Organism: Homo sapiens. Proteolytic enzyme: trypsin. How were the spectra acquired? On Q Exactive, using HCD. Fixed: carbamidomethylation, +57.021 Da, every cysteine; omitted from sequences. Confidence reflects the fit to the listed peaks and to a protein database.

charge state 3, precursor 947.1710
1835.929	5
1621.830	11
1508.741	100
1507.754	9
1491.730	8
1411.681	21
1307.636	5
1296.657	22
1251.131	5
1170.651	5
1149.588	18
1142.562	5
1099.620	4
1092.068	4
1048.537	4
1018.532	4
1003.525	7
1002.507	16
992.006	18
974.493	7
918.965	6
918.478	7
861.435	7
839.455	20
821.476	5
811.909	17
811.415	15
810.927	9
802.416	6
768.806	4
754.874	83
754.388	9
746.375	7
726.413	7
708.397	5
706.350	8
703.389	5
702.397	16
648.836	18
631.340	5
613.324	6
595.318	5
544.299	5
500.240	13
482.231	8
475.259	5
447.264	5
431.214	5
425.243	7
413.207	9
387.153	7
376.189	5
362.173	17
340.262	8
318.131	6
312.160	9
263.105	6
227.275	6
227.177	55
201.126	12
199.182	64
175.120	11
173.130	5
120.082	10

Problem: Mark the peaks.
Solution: 1508.741 [y12], 754.874 [y12²⁺], 199.182 [a2], 227.177 [b2], 1296.657 [y10], 1411.681 [y11], 839.455 [y7], 1149.588 [y9], 992.006 [y16²⁺], 648.836 [y10²⁺], 362.173 [int. FDV], 702.397 [y6], 1002.507 [y8], 811.415 [y13²⁺], 201.126 [int. LS], 175.120 [y1], 1621.830 [y13], 120.082 [immonium F], 340.262 [b3], 1491.730 [y12-NH3], 706.350 [y11²⁺], 425.243 [int. DVLP], 918.478 [y15²⁺], 726.413 [b7-H2O], 318.131 [int. SET], 802.416 [y13-H2O²⁺], 263.105 [int. FD], 173.130 [int. LS-CO], 431.214 [int. LSET], 1835.929 [y15], 376.189 [int. IFD], 475.259 [int. IFDV], 1142.562 [y19²⁺], 1048.537 [y17²⁺], 1092.068 [y18²⁺]

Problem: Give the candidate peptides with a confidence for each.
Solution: LILSETSIFDVLPN[Deamidated]FFYHSNQVVR 0.99

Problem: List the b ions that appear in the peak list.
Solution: b2 and b3.

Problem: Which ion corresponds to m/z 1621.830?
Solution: Identity of m/z 1621.830: y13 - the last 13 residues (LPNFFYHSNQVVR), charge 1+.

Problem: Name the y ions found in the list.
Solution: y1, y6, y7, y8, y9, y10, y11, y12, y13, y15, y16, y17, y18 and y19.

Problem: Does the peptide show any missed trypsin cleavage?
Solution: None were missed.